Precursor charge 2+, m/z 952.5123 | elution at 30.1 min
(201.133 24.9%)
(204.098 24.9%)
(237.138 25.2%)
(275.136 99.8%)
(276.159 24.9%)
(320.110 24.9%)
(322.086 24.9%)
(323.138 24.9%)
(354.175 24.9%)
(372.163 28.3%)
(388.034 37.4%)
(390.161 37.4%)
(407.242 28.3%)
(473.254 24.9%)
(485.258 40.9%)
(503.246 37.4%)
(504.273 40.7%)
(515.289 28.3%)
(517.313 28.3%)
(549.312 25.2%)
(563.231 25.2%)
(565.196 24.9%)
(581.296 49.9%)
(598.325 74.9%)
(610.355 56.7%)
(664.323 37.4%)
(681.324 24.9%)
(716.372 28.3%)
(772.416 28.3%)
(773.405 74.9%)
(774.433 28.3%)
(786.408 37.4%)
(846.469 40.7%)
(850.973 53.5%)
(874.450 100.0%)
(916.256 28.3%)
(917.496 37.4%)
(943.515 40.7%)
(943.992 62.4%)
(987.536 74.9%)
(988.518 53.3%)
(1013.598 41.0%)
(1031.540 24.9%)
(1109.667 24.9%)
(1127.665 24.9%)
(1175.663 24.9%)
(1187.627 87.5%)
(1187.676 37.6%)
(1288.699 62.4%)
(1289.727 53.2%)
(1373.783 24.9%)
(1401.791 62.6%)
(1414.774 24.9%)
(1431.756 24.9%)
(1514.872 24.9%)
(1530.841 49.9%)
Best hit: TNSSLLTSILTYHVVAGQ, 0.99
Modified residues: none; Formula: C84H138N22O28; Error: +2.6 ppm; Measured neutral mass: 1903.010 Da
Labelled peaks:
y2	204.098
int HV	237.138
y3	275.136
b4	390.161
int HVVA	407.242
y9-H2O 2+	485.258
b5	503.246
b6-H2O	598.325
b13 2+	716.372
y7	773.405
b8-H2O	786.408
b16 2+	850.973
y8	874.450
b9	917.496
precursor-H2O 2+	943.515
precursor-NH3 2+	943.992
y9	987.536
y11	1187.627
y12	1288.699
y13	1401.791
b13	1431.756
y14	1514.872
b14	1530.841

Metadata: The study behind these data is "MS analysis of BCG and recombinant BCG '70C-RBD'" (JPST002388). Experimental condition: organism: Mycobacterium bovis BCG; medium: Sauton medium; extract: SDS-PAGE gel band, in-gel trypsin digest. The enzyme used for digestion was trypsin. The instrument was TripleTOF 5600.